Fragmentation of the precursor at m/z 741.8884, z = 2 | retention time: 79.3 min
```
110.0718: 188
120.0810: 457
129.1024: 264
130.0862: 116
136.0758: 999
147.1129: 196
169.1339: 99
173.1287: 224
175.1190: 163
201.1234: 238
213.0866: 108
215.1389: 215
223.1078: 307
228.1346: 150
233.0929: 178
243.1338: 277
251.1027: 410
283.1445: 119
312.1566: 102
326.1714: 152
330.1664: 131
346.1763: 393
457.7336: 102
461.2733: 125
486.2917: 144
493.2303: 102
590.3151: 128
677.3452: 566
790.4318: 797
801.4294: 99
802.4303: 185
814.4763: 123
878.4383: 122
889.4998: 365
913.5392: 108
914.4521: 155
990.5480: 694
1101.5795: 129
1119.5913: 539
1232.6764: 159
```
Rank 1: YSIETVLSENSIK
Estimated probability: 0.99
Alternative assignments: none in contention
Modified residues: none
Formula: C65H107N15O24
Explained intensity: 76%
Backbone bonds with an ion: 9 of 12
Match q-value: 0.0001
From protein: Kinase, NEK (GL50803_0015035, A0A644F408)
Position in protein: 10-22
Neutral mass: 1481.762 Da
Order not fixed by the main ion series: Y1-S2, N10-I12
Interpreted peaks: 129.1024 -> y1-H2O | 130.0862 -> y1-NH3 | 136.0758 -> imm(Y) | 147.1129 -> y1 | 173.1287 -> int(SI-CO) | 201.1234 -> int(SI) | 215.1389 -> int(IE-CO) | 223.1078 -> a2 | 233.0929 -> b2-H2O | 243.1338 -> int(IE) | 251.1027 -> b2 | 312.1566 -> int(SIE-H2O) | 330.1664 -> int(SIE) | 346.1763 -> b3-H2O | 461.2733 -> y4 | 493.2303 -> b4 | 590.3151 -> y5 | 677.3452 -> y6 | 790.4318 -> y7 | 889.4998 -> y8 | 990.5480 -> y9 | 1101.5795 -> y10-H2O | 1119.5913 -> y10 | 1232.6764 -> y11

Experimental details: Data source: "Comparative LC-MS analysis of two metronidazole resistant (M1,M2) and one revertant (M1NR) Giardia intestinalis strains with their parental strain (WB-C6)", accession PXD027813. The biological source of the sample is Giardia lamblia ATCC 50803. Recorded for this sample: material: trophozoite cells; medium: TYI-S-33; strain: WB-C6; genotype: parental, metronidazole sensitive. Protease used: trypsin. MS instrument: Q Exactive Plus | fragmentation: HCD.